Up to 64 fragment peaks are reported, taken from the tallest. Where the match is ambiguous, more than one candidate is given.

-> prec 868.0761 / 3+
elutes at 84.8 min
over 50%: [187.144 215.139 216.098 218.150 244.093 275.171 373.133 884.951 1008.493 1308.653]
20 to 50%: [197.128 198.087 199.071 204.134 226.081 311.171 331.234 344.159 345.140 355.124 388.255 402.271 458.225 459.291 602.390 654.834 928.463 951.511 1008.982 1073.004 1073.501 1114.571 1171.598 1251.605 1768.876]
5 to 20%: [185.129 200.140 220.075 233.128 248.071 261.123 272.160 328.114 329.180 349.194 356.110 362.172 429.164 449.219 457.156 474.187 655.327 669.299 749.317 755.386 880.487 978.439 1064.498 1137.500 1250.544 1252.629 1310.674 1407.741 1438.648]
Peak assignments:
| m/z | ion |
|---|---|
| 185.13 | int(AL) |
| 187.14 | a2 |
| 197.13 | b2-H2O |
| 198.09 | int(TN-H2O) |
| 200.14 | y2-H2O |
| 215.14 | b2 |
| 216.10 | int(TN) |
| 218.15 | y2 |
| 220.08 | int(C(cam)S-CO) |
| 226.08 | int(NE-H2O) |
| 233.13 | int(PY-CO) |
| 244.09 | int(NE) |
| 248.07 | int(C(cam)S) |
| 261.12 | int(PY) |
| 272.16 | int(TVA) |
| 311.17 | b3-H2O |
| 329.18 | b3 |
| 331.23 | y3 |
| 344.16 | int(PYT-H2O) |
| 345.14 | int(TNE) |
| 355.12 | int(NEE-H2O) |
| 362.17 | int(PYT) |
| 373.13 | int(NEE) |
| 402.27 | y4 |
| 458.23 | b4 |
| 474.19 | int(TNEE) |
| 602.39 | y6 |
| 654.83 | y11²⁺ |
| 880.49 | y8 |
| 884.95 | y15²⁺ |
| 928.46 | y16²⁺ |
| 951.51 | y9 |
| 1008.49 | y17²⁺ |
| 1064.50 | y18-NH3²⁺ |
| 1073.00 | y18²⁺ |
| 1073.50 | y18²⁺ isotope |
| 1114.57 | y10 |
| 1308.65 | y11 |
| 1407.74 | y12 |
| 1768.88 | y15 |
ID: LTNEEC(cam)SPYTVH(cam)YAYDTVALAK (0.70)
Precursor neutral mass: 2601.206 Da

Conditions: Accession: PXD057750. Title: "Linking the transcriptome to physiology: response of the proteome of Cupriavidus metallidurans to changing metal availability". Species: Cupriavidus metallidurans CH34. Conditions of this sample: medium: Tris-buffered mineral salt medium with sodium gluconate. For digestion, trypsin was used. Fragmentation by HCD; spectra measured on Orbitrap Exploris 480.